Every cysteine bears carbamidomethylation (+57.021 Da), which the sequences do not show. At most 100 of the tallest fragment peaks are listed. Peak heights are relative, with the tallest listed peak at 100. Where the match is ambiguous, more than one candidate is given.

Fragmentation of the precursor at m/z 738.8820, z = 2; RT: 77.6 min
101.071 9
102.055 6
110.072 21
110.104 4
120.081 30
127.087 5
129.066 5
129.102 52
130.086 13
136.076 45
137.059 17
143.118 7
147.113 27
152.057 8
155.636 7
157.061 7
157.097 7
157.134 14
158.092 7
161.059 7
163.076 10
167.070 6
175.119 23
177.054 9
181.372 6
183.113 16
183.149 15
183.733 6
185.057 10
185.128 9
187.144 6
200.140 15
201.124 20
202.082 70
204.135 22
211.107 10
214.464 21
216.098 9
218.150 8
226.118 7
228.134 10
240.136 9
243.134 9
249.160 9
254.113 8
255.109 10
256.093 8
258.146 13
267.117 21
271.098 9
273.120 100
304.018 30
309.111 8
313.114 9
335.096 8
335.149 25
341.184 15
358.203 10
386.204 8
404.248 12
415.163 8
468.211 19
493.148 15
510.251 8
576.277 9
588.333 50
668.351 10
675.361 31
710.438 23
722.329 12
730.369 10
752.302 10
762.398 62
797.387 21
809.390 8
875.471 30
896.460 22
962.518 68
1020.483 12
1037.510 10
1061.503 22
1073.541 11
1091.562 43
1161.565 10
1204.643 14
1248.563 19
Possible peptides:
  SNALESLSSPSSLGK | 99%
Elemental formula: C61H105N17O25
Theoretical neutral mass: 1475.7468 Da
Error: +1.8 ppm
Intensity explained: 48%
Backbone bonds with an ion: 10 of 14
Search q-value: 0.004
Specificity: one end was not made by the enzyme
Assignments:
mz,ion
102.055,immonium E
129.102,y(1)-H2O
130.086,y(1)-NH3
147.113,y(1)
157.134,AL-CO internal
183.113,SL-H2O internal
185.057,b(2)-NH3
185.128,AL internal
201.124,SL internal
202.082,b(2)
204.135,y(2)
240.136,SLG-H2O internal
243.134,LE internal
255.109,b(3)-H2O
256.093,b(3)-NH3
258.146,SLG internal
273.120,b(3)
386.204,b(4)
404.248,y(4)
588.333,y(6)
675.361,y(7)
730.369,precursor-NH3 2+
762.398,y(8)
962.518,y(10)
1073.541,y(11)-H2O
1091.562,y(11)
1204.643,y(12)

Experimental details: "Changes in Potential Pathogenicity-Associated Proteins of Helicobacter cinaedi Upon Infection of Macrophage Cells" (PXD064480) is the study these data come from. Biological source: Helicobacter cinaedi CCUG 18818 = ATCC BAA-847. Conditions of this sample: strain: ATCC BAA-847. Digestion enzyme: trypsin. Recorded on Q Exactive HF.